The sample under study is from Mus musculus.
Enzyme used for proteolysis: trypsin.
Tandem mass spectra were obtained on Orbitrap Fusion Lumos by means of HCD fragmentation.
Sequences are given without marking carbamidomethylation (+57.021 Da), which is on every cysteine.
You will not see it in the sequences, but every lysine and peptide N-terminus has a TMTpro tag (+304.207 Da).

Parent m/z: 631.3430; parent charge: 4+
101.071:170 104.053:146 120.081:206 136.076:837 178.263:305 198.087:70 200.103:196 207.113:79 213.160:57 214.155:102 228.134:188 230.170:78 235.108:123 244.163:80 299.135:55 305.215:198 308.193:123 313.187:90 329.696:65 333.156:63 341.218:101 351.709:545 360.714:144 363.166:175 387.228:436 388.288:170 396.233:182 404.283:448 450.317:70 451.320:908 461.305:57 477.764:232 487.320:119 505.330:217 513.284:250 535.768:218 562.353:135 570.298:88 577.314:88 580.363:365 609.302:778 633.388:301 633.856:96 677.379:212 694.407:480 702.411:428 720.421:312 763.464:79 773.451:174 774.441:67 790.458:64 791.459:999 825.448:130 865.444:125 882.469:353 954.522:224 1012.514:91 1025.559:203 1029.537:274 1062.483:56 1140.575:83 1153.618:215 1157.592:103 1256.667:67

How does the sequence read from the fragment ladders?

With a charge of 4+, the precursor at m/z 631.3430 amounts to 2521.343 Da as a neutral molecule.

Here is the y series, read from the C-terminus and starting from water plus a proton (19.018):
y1 451.320: +432.302 = K(+304.21)
y2 580.363: +129.043 = E
y3 694.407: +114.044 = N
y4 825.448: +131.041 = M
y5 882.469: +57.021 = G
y6 1029.537: +147.068 = F
y7 1157.592: +128.055 = Q
y8 1256.667: +99.075 = V
From the end of the y ladder to the whole peptide (MH+): 1265.68 = an unassigned stretch

b ions in order from the N-terminus, measured from a proton (1.007):
b1 404.283: +403.276 = V with the terminal +304.21
b2 505.330: +101.047 = T
b3 633.388: +128.058 = Q
b4 720.421: +87.033 = S
b5 791.459: +71.038 = A
b6 954.522: +163.063 = Y
b7 1025.559: +71.037 = A
b8 1153.618: +128.059 = Q

Joining the ladders at b 1153.618 and y 1256.667: 113.07 = L/I

Answer: the peptide is VTQSAYAQIVQFGMNEK, with calculated mass 2521.350 Da. The steps do not tell L from I, so the letters chosen there are not shown by the ladders.

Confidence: firm, 99%
Annotated peaks: 101.071 [immonium Q]; 104.053 [immonium M]; 120.081 [immonium F]; 136.076 [immonium Y]; 200.103 [int. AQ]; 207.113 [int. AY-CO]; 213.160 [int. IV]; 228.134 [int. VQ]; 235.108 [int. AY]; 305.215 [tag ion]; 313.187 [int. AQI]; 333.156 [int. QFG]; 341.218 [int. QIV]; 363.166 [int. YAQ]; 404.283 [b1]; 451.320 [y1]; 487.320 [b2-H2O]; 505.330 [b2]; 562.353 [y2-H2O]; 570.298 [y7-H2O²⁺]; 580.363 [y2]; 633.388 [b3]; 677.379 [y3-NH3]; 694.407 [y3]; 702.411 [b4-H2O]; 720.421 [b4]; 763.464 [a5]; 773.451 [b5-H2O]; 791.459 [b5]; 825.448 [y4]; 865.444 [y5-NH3]; 882.469 [y5]; 954.522 [b6]; 1012.514 [y6-NH3]; 1025.559 [b7]; 1029.537 [y6]; 1140.575 [y7-NH3]; 1153.618 [b8]; 1157.592 [y7]; 1256.667 [y8]